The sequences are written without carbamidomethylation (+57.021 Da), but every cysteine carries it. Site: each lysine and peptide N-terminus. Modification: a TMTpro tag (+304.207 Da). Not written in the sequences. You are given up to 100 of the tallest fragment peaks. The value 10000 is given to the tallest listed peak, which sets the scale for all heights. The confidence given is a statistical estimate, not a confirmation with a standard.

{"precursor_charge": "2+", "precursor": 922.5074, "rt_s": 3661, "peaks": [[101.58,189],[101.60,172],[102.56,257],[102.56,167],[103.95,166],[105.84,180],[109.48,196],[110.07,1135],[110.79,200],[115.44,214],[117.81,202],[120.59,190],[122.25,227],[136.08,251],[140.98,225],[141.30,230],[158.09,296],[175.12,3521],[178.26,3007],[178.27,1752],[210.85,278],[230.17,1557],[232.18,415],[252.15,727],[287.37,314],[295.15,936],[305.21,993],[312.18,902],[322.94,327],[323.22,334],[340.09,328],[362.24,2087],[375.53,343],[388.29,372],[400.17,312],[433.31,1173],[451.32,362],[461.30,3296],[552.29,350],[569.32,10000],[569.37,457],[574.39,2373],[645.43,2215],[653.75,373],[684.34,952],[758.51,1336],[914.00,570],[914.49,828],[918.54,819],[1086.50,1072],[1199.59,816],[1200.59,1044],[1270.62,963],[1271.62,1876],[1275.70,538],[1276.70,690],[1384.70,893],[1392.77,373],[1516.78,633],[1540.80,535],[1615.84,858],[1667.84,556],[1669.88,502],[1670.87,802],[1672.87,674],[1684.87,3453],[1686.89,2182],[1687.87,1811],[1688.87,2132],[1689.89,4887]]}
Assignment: GVIALCIEDGSIHR, 0.99
Modified residues: only the fixed ones
Theoretical neutral mass: 1842.9947 Da
Explained intensity: 53%
From protein: Succinate dehydrogenase [ubiquinone] flavoprotein subunit, mitochondrial (Sdha, Q8K2B3)
Location: 233-246
Taxon: Mus musculus
Neutral mass: 1843.000 Da
Order taken from the database: I7-E8, G10-I12
Ions assigned:
110.07	imm. H
158.09	y1-NH3
175.12	y1
295.15	y2-NH3
305.21	tag ion
312.18	y2
362.24	b1
433.31	a2
461.30	b2
552.29	y5-NH3
569.32	y5
574.39	b3
645.43	b4
684.34	y6
758.51	b5
914.00	precursor-NH3++
914.49	precursor-NH3++ isotope
918.54	b6
1086.50	y9
1199.59	y10
1200.59	y10 isotope
1270.62	y11
1275.70	b9
1276.70	b9 isotope
1669.88	b13
1670.87	b13 isotope

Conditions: The sample was sourced from Mus musculus. Heart tissue was minced, homogenized and lysed in 9 M urea, 50 mM Tris pH 8 with phosphatase and protease inhibitors. LC-MS/MS was run on an Orbitrap Fusion Lumos. Conditions of this sample: material: heart. The digest was prepared with trypsin. Fragmentation by HCD; spectra measured on Orbitrap Fusion Lumos.